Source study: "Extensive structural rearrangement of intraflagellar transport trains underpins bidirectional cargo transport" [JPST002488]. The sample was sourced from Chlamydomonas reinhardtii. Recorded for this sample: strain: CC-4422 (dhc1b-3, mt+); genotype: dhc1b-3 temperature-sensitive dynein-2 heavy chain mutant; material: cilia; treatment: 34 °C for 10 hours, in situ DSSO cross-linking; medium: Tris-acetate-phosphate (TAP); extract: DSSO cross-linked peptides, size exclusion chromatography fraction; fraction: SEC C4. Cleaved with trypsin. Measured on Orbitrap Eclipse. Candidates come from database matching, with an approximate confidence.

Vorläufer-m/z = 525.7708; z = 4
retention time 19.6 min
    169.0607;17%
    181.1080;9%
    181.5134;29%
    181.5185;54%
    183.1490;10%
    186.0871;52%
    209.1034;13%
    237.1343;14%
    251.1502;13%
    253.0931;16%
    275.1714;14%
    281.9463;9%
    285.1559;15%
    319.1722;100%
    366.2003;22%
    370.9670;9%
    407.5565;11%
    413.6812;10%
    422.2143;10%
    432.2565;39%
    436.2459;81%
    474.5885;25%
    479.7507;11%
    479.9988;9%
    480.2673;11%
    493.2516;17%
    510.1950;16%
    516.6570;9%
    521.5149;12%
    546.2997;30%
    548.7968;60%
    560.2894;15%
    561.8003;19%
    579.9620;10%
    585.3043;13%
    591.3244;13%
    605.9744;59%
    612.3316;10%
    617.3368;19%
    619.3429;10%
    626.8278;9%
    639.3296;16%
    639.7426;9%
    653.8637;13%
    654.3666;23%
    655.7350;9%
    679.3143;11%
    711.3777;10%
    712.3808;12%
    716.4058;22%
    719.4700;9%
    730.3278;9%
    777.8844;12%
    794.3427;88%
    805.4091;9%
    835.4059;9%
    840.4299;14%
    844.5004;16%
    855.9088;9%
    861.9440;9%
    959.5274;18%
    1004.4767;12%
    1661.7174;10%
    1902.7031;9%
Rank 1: GQVHAGEDPLHDKVANIGSR
Certainty: near certain, 99%
Runners-up: none in contention
PTMs: none | Chemical formula: C88H142N30O30 | Theoretical neutral mass: 2099.0508 Da | Cleavages seen: 14 of 19 | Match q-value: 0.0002 | Order taken from the database: G1-Q2, G6-E7, P9-L10, G18-R20
Explained peaks:
169.06  b2-NH3
181.11  int(HA-CO)
186.09  b2
209.10  int(HA)
237.13  int(VH)
251.15  int(LH)
253.09  int(HD)
285.16  b3
319.17  y3
366.20  y10(3+)
422.21  b4
432.26  y4
436.25  y12(3+)
474.59  y13(3+)
480.27  y9(2+)
493.25  b5
521.51  prec-NH3(4+)
546.30  y5
548.80  y10(2+)
560.29  y16(3+)
591.32  int(PLHDK)
605.97  y17(3+)
617.34  y6
653.86  y12(2+)
679.31  b7
711.38  y13(2+)
716.41  y7
777.88  b15(2+)
794.34  b8
844.50  y8
959.53  y9
1004.48  b10